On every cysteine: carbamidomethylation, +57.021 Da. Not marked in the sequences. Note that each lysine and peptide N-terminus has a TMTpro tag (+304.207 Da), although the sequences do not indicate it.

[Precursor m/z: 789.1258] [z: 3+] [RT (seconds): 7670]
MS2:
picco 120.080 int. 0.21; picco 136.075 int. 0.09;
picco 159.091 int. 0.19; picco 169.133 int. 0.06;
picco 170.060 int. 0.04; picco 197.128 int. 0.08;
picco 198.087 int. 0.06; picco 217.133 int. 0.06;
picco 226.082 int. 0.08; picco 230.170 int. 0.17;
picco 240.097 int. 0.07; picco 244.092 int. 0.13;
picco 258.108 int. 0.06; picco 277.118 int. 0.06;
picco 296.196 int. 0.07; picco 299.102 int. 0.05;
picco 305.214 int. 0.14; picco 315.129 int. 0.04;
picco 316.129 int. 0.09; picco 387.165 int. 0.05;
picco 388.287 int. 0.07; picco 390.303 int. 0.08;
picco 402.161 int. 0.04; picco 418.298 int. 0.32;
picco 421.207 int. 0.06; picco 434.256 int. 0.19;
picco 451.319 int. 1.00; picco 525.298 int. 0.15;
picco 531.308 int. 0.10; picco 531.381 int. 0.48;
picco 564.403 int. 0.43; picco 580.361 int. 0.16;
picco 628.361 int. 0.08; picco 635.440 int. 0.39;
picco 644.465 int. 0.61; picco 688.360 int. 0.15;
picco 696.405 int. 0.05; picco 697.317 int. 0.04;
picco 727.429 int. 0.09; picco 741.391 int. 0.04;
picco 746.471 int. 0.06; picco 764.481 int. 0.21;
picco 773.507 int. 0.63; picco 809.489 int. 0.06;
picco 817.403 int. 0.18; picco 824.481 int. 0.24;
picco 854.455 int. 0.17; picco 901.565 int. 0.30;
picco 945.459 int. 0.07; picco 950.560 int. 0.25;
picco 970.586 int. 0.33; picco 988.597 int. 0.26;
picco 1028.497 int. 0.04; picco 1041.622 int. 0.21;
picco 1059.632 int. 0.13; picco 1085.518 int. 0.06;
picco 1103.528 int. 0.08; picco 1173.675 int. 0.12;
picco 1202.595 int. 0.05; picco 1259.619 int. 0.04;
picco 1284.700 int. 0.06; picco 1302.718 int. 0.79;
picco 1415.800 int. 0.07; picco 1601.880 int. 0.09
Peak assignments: 159.091 immonium W | 226.082 NE-H2O internal | 240.097 EQ-H2O internal | 244.092 NE internal | 258.108 EQ internal | 305.214 whole tag | 315.129 ANE internal | 316.129 WE internal | 387.165 WEA internal | 390.303 a1 | 402.161 SANE internal | 418.298 b1 | 451.319 y1 | 531.381 b2 | 564.403 y2 | 635.440 y3 | 644.465 b3 | 746.471 y4-H2O | 764.481 y4 | 773.507 b4 | 901.565 b5 | 950.560 y5 | 970.586 b6-H2O | 988.597 b6 | 1041.622 b7-H2O | 1059.632 b7 | 1173.675 b8 | 1284.700 b9-H2O | 1302.718 b9 | 1415.800 b10 | 1601.880 b11
Best hit: LLLEQSANEIWEAIK
Confidence: confident
PTMs: only the fixed ones
Molecular formula: C96[13C]14H179N21[15N]4O31
Theoretical neutral mass: 2364.3550 Da
Backbone bonds with an ion: 14 of 14
From protein: Ubiquitin-like modifier-activating enzyme ATG7 (Atg7, Q9D906)
Position in protein: 99-113
Organism: Mus musculus
Residues whose order the peaks leave open: none

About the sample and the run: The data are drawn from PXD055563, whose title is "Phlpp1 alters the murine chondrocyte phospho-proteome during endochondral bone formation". The sample was sourced from Mus musculus. Cleavage enzyme: trypsin. Tandem mass spectra were obtained on Orbitrap Fusion Lumos.